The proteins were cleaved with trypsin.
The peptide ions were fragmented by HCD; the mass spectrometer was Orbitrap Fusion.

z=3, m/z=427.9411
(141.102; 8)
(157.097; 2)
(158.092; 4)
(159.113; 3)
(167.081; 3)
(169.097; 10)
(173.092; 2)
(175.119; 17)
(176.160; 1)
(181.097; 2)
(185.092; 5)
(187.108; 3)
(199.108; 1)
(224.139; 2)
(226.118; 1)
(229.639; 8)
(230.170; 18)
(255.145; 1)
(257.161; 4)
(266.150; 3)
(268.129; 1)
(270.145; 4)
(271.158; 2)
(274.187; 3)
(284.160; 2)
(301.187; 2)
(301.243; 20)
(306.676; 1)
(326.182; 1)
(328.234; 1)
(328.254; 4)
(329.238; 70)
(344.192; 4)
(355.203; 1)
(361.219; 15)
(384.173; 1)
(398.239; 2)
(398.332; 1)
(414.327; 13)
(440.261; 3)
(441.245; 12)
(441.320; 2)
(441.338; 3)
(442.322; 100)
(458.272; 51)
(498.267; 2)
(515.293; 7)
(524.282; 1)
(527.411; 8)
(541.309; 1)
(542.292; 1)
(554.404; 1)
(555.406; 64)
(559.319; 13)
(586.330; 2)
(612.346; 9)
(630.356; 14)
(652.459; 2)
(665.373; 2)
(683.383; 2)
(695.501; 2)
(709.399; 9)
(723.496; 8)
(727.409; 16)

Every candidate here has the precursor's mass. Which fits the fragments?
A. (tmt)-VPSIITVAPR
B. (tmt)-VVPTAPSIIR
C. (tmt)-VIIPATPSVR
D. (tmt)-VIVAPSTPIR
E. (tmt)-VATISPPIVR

Which one? C, (tmt)-VIIPATPSVR. Matched b and y ions per candidate: 2 for A, 2 for B, 13 for C, 3 for D and 3 for E.

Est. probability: 99%
Identified fragments: b2 at 442.322; b1 at 329.238; b3 at 555.406; y4 at 458.272; a1 at 301.243; tag ion at 230.170; y1 at 175.119; y7 at 727.409; y3 at 361.219; y6 at 630.356; y5 at 559.319; a2 at 414.327; y4-NH3 at 441.245; internal PA at 169.097; y6-H2O at 612.346; y7-H2O at 709.399; b5 at 723.496; a3 at 527.411; y4++ at 229.639; internal PA-CO at 141.102; internal PS at 185.092; y2-NH3 at 257.161; y1-NH3 at 158.092; y3-NH3 at 344.192; internal PAT at 270.145; internal PSV-H2O at 266.150; y2 at 274.187; internal SV-CO at 159.113; y4-H2O at 440.261; internal SV at 187.108; internal PS-H2O at 167.081; a5 at 695.501; internal PSV at 284.160; b4 at 652.459; internal PS-CO at 157.097; y5-H2O++ at 271.158; internal TP-H2O at 181.097; internal AT at 173.092; y5-H2O at 541.309; y6-H2O++ at 306.676; y5-NH3 at 542.292; internal TP at 199.108; y7-H2O++ at 355.203